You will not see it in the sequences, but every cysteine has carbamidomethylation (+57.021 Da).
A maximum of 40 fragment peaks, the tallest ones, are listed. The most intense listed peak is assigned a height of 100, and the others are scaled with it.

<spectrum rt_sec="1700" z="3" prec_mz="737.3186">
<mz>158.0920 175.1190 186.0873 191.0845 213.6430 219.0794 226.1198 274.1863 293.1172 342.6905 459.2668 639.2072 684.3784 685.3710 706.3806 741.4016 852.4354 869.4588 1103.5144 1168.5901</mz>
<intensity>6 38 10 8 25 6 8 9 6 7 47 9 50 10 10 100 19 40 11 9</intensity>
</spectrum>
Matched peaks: 741.4016 [y(7)]; 684.3784 [y(6)]; 459.2668 [y(4)]; 869.4588 [y(8)]; 175.1190 [y(1)]; 852.4354 [y(8)-17]; 186.0873 [int GQ]; 274.1863 [y(2)]; 639.2072 [b(6)]; 1168.5901 [y(12)]; 226.1198 [int PQ]; 191.0845 [a(2)]; 342.6905 [y(6)^2+]; 219.0794 [b(2)]; 158.0920 [y(1)-17]
Candidate: M[Oxidation]AM[Oxidation]SADMAGGSGGGQQGPQGQVR [moderate] / M[Oxidation]AMSADM[Oxidation]AGGSGGGQQGPQGQVR [very low] / MAM[Oxidation]SADM[Oxidation]AGGSGGGQQGPQGQVR [very low]
The site of the modification is ambiguous.
Protein match: Uncharacterized protein (DPMN_108715, A0A9D4K9F4); Position in protein: 729-751; Protein's organism: Dreissena polymorpha; Measured neutral mass: 2208.934 Da

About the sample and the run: Sample: Dreissena polymorpha. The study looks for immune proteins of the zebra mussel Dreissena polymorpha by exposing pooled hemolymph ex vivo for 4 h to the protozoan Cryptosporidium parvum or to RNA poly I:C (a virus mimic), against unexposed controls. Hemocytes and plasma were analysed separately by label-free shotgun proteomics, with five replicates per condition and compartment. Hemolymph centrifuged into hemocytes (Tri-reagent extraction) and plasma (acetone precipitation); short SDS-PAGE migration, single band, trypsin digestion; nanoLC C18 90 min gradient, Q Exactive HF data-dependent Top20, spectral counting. The protein sample was treated with trypsin for digestion. What were the spectra measured on? Q Exactive HF.